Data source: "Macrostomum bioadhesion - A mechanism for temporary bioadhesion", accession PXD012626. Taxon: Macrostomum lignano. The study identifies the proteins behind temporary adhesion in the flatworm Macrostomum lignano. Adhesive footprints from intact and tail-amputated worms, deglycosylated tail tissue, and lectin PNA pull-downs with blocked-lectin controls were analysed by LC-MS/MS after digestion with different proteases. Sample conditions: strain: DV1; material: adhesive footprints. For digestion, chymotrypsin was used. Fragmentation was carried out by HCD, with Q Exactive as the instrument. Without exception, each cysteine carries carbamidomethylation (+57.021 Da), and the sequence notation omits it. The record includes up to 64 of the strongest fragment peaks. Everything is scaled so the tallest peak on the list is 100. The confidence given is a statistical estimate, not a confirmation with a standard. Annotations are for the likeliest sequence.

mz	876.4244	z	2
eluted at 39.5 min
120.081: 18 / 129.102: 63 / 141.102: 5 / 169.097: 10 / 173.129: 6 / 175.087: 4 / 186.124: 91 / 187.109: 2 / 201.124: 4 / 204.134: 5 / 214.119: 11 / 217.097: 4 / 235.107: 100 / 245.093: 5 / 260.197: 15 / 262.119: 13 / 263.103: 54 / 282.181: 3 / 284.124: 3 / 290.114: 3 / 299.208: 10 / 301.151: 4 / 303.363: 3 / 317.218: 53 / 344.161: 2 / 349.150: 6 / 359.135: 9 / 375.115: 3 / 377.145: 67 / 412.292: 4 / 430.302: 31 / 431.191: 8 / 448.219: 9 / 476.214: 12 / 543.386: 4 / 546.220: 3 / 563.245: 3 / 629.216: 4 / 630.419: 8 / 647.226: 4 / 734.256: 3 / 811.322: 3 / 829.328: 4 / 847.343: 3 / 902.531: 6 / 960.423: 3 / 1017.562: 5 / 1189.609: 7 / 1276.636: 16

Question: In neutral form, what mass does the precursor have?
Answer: 1750.834 Da. Working: subtract the proton mass 1.00728 from the m/z, then multiply by 2.

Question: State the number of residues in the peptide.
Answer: 17 residues long.

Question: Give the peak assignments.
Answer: 235.107 -> a2, 186.124 -> internal GK, 377.145 -> b3, 263.103 -> b2, 317.218 -> y3, 430.302 -> y4, 120.081 -> Imm-F, 1276.636 -> y13, 260.197 -> y2, 262.119 -> internal FN, 476.214 -> b4, 214.119 -> internal NV, 299.208 -> y3-H2O, 169.097 -> internal VS-H2O, 448.219 -> a4, 359.135 -> b3-H2O, 630.419 -> y6, 1189.609 -> y12, 902.531 -> y9, 349.150 -> a3, 173.129 -> internal SI-CO, 1017.562 -> y10, 245.093 -> b2-H2O, 543.386 -> y5, 301.151 -> internal NVS, 201.124 -> internal SI, 412.292 -> y4-H2O, 563.245 -> b5, 546.220 -> b5-NH3, 375.115 -> internal SGDD, 187.109 -> internal VS

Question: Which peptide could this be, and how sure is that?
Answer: DFNVSGDDGSQSIIGKL, very high

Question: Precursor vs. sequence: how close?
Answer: With a calculated m/z of 876.4260, the error comes to -1.8 ppm.